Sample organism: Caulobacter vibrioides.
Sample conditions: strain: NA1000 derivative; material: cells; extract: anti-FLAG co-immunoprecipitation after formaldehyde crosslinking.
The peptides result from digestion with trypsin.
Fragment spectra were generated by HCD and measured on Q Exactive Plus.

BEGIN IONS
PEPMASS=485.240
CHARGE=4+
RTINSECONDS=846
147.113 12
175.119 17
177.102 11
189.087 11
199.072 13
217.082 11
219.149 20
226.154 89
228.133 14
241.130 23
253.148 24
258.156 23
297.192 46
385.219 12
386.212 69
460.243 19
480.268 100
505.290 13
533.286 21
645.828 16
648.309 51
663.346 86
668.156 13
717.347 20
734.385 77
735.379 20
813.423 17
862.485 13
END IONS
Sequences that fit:
#1 TRQFDSEDPKAPYQQK - 0.99
Calculated monoisotopic mass: 1936.9279 Da | Backbone bonds with an ion: 9 of 15 | Precursor neutral mass: 1936.931 Da
What each peak is:
m/z 147.113: y1
m/z 663.346: y5
m/z 734.385: y6
m/z 862.485: y7
m/z 480.268: y8 2+
m/z 645.828: y11 2+
m/z 258.156: b2
m/z 386.212: b3
m/z 533.286: b4
m/z 648.309: b5
m/z 385.219: y3-H2O
m/z 717.347: y6-NH3
m/z 241.130: b2-NH3
m/z 505.290: a4
m/z 189.087: int SE-CO
m/z 199.072: int SE-H2O
m/z 217.082: int SE
m/z 226.154: int PK
m/z 297.192: int PKA